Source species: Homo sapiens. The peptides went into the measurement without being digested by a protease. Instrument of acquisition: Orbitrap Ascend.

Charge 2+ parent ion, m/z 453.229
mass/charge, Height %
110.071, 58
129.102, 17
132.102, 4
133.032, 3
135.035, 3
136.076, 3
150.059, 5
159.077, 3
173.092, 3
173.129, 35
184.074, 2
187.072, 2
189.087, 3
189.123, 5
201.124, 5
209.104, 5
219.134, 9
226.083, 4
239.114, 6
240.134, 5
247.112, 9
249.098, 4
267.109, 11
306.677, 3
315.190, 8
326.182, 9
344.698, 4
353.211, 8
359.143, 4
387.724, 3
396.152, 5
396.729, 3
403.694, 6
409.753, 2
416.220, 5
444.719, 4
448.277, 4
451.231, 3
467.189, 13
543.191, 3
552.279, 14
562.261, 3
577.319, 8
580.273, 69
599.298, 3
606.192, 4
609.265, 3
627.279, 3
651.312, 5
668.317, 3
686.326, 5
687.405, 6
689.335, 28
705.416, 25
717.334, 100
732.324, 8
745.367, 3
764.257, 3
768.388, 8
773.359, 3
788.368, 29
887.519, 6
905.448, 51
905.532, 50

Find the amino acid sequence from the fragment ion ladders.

In neutral form, the 2+ precursor at m/z 453.229 has a mass of 904.443 Da.

y-ion series, C-terminus onward, starting at 19.018 (water plus a proton):
y2 189.123: +170.105 = a mass that would fit A + V, or G + L/I
y3 326.182: +137.059 = H
y 768.388: +442.206 = a gap of unknown composition
From the final y ion to the full peptide (MH+): 137.06 = H

The b ladder begins at 1.007 (a proton) and is read from the N-terminus:
b2 267.109: +266.102 = a mass that would fit E + H
b3 396.152: +129.043 = E
b4 467.189: +71.037 = A
b5 580.273: +113.084 = L/I
b6 717.334: +137.061 = H
b7 788.368: +71.034 = A
What is left from the last b ion to MH+ less water: 99.07 = V

Between the cleavages of b 267.109 and y 768.388, by the precursor mass: 129.04 = E

Answer: the peptide is HEEAIHAV, with calculated mass 904.440 Da. Caveat: nothing in these steps tells L from I.

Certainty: 99%
Peak annotations: 189.123 [y2+], 326.182 [y3+], 768.388 [y7+], 267.109 [b2+], 396.152 [b3+], 467.189 [b4+], 580.273 [b5+], 717.334 [b6+], 788.368 [b7+], 249.098 [b2-H2O+], 562.261 [b5-H2O+], 239.114 [a2+], 552.279 [a5+], 689.335 [a6+], 444.719 [parent-NH3++], 905.448 [parent+], 209.104 [internal HA], 451.231 [internal EAIH], 110.071 [immonium H]